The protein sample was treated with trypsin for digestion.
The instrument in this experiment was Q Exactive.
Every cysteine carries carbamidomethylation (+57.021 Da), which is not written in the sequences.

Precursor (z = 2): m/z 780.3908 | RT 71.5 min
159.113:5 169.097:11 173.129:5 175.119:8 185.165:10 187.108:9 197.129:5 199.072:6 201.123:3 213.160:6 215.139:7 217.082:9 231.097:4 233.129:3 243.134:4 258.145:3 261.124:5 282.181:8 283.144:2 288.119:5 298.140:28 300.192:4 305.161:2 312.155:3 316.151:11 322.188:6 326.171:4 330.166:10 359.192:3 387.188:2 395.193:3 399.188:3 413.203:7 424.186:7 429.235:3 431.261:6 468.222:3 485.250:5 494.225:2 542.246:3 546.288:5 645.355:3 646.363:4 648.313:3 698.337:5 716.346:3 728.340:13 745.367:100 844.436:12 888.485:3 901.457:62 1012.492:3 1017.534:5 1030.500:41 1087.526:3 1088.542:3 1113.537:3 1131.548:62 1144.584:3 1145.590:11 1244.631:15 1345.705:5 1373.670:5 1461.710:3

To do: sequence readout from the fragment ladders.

For the precursor at m/z 780.3908 in charge state 2+, the neutral mass is 1558.767 Da.

The y ions, taken from the C-terminus, build up from water plus a proton (19.018):
y1 175.119: +156.101 = R
y2 322.188: +147.069 = F
y3 485.250: +163.062 = Y
y4 648.313: +163.063 = Y
y5 745.367: +97.054 = P
y6 844.436: +99.069 = V
y7 901.457: +57.021 = G
y8 1030.500: +129.043 = E
y9 1131.548: +101.048 = T
y10 1244.631: +113.083 = L/I
y11 1373.670: +129.039 = E
MH+ minus the last y ion: 186.10 = a gap that fits S + V (order open)

b series from the N-terminal end, starting value H+ (1.007):
b2 187.108: +186.101 = a gap that fits S + V (order open)
b3 316.151: +129.043 = E
b4 429.235: +113.084 = L/I
b 716.346: +287.111 = a gap that fits T + W (order open)

Putting the steps together: {186.101}ELTEGVPYYFR. This is not a full sequence. L stands for leucine or isoleucine, which have the same mass.

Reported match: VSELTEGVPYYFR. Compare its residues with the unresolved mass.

VS accounts for the 186.101 gap (calc. 186.100).
Total: 1558.767 Da calculated, 1558.767 Da from the precursor.

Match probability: 0.99
Assigned peaks: a(2) 159.113; b(2)-H2O 169.097; y(1) 175.119; b(2) 187.108; int(VP) 197.129; int(SE-H2O) 199.072; int(LT) 215.139; int(SE) 217.082; int(TE) 231.097; int(PY-CO) 233.129; int(EL) 243.134; int(PY) 261.124; int(TEG) 288.119; b(3)-H2O 298.140; y(2)-NH3 305.161; int(SEL-H2O) 312.155; b(3) 316.151; y(2) 322.188; int(SEL) 330.166; int(TEGV) 387.188; int(PYY) 424.186; b(4) 429.235; y(3)-NH3 468.222; y(3) 485.250; y(4) 648.313; b(7)-H2O 698.337; b(7) 716.346; y(5)-NH3 728.340; y(5) 745.367; y(6) 844.436; y(7) 901.457; y(8)-H2O 1012.492; y(8) 1030.500; y(9)-H2O 1113.537; y(9) 1131.548; y(10) 1244.631; y(11) 1373.670
Probably mixed in: LVSIGAEEIVDGNLK/2 at m/z 778.93, with b(2) 213.160; b(3) 300.192; y(4) 431.261; y(5) 546.288; y(6) 645.355; y(11) 1144.584